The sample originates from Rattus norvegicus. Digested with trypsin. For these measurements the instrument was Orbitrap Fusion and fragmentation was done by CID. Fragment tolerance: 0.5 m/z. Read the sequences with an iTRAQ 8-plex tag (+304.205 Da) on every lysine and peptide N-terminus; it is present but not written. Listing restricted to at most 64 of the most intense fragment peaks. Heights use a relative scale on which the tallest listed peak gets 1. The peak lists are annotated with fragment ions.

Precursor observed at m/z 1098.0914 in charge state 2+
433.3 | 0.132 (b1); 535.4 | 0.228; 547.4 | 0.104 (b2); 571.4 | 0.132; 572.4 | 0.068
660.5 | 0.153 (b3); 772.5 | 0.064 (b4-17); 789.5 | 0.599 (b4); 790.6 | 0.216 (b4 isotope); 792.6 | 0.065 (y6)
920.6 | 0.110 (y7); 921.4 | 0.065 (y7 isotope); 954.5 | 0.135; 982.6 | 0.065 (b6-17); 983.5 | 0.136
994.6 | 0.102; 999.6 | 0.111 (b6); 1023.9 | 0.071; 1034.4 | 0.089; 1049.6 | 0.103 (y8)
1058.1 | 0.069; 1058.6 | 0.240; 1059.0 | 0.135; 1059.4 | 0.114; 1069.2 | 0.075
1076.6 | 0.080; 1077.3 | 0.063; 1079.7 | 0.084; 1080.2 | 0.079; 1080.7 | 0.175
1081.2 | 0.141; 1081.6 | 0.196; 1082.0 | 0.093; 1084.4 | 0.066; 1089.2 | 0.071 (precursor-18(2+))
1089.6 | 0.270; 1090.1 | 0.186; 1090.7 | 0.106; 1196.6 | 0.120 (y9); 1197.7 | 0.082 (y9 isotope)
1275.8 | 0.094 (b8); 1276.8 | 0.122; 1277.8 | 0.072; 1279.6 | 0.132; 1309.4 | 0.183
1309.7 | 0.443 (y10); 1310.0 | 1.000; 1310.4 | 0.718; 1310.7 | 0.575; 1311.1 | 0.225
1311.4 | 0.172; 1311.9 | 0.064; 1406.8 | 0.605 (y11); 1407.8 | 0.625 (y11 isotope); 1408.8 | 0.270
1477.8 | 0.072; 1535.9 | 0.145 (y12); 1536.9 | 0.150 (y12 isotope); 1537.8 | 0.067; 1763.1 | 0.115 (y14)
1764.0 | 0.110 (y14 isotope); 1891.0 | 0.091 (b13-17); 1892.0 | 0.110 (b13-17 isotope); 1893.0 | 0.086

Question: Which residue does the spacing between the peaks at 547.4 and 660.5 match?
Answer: The interval measures 113.1 and matches leucine or isoleucine (L/I), residue mass 113.1.

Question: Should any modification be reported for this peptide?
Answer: No, nothing to report.

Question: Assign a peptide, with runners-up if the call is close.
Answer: {"QNLEPLFEQYINNLR": 0.99}